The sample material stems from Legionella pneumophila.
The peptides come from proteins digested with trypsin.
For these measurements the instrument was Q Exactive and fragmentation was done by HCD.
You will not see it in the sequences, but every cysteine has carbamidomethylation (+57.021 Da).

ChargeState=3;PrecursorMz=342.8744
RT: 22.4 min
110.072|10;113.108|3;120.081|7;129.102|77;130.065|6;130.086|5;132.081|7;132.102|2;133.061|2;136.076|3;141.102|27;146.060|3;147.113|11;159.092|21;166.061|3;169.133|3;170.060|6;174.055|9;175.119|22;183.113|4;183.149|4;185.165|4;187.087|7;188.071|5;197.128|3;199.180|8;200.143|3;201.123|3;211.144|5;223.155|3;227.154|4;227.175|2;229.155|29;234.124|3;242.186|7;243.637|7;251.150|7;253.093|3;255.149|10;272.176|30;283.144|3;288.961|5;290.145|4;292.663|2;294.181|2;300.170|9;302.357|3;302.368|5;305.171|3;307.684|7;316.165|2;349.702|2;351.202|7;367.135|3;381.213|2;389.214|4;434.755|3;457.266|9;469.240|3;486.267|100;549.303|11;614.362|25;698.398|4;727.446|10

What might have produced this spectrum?
LWLKPVDR (99%)

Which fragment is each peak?
175.119 y1, 290.145 y2, 389.214 y3, 486.267 y4, 243.637 y4++, 614.362 y5, 307.684 y5++, 727.446 y6, 457.266 y7++, 300.170 b2, 469.240 y4-NH3, 272.176 a2, 169.133 int(PV-CO), 197.128 int(PV), 242.186 int(LK), 159.092 immonium W

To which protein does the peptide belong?
Type 4 apparatus protein DotM (dotM, Q5ZYC7), residues 307 to 314.